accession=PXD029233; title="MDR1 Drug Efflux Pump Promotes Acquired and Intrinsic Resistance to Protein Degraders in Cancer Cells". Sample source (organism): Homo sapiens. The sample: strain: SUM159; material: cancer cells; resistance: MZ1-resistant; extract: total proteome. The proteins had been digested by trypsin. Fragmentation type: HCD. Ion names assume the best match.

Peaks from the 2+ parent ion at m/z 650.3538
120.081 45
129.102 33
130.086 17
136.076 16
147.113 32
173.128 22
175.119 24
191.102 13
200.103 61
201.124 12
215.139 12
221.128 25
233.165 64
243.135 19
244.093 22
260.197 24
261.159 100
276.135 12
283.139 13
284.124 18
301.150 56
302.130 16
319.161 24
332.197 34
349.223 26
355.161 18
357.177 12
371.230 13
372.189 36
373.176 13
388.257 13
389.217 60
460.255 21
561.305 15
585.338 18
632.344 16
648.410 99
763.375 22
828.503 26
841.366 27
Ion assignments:
y(1) +K 147.11
y(7) 828.50
y(1)-H2O 129.10
y(1)-NH3 130.09
Likeliest peptide: EDNIGNQLLRK
Reliability: 0.60